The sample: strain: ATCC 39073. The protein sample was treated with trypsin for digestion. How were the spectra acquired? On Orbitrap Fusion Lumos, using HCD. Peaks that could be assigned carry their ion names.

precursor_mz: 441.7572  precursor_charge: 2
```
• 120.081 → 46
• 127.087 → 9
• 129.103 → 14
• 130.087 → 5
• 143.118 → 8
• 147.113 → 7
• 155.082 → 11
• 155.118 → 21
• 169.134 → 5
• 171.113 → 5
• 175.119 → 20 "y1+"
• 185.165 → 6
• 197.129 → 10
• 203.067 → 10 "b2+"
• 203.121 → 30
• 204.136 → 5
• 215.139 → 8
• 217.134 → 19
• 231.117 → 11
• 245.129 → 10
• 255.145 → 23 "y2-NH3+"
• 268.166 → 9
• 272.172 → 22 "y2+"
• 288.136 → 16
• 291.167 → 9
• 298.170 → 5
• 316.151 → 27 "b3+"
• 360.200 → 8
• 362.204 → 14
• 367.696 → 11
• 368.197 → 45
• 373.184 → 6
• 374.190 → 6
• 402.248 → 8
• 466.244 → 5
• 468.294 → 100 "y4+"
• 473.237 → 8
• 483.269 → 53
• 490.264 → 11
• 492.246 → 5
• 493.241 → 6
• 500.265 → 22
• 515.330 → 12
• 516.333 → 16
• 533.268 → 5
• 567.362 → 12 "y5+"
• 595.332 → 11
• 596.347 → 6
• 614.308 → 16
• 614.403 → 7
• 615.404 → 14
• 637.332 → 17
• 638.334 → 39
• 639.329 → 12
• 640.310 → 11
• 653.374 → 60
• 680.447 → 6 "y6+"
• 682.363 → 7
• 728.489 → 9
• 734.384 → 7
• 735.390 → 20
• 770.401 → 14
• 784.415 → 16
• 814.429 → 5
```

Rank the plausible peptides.
SDLVPVPR, probability 99%
Probable co-eluting peptide: FPFQASGK/2 at m/z 441.23, with y1+ 147.113, y2+ 204.136, b2+ 245.129, y3+ 291.167, y4+ 362.204, y5+ 490.264, y6+ 637.332, y7+ 734.384